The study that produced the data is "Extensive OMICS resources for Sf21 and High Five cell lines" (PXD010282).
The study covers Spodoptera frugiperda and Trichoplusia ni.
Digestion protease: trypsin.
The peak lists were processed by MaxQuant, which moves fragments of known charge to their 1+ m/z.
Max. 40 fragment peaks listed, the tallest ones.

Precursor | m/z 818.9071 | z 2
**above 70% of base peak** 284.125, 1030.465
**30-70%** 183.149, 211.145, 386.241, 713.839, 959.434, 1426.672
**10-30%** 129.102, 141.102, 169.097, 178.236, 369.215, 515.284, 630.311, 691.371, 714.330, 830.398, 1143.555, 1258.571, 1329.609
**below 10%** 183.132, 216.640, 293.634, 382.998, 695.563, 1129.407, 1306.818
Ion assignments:
y10+	1030.465
int(PAD)	284.125
y4+	386.241
a2+	183.149
y14+	1426.672
y14++	713.839
b2+	211.145
y9+	959.434
y4-NH3+	369.215
y8+	830.398
y11+	1143.555
int(PA)	169.097
y13+	1329.609
int(PA-CO)	141.102
y5+	515.284
y6+	630.311
y1-H2O+	129.102
Interpretation: PLPADIAEAEDEPAAK (99%)
Theoretical neutral mass: 1635.7992 Da | Precursor mass error: +0.3 ppm | Protein match: Nucleolin-like (LOC113493677, A0A7E5VGX7) | Taxon: Trichoplusia ni | Residues whose order the peaks leave open: P1-L2, A4-D5, A9-E10, P13-K16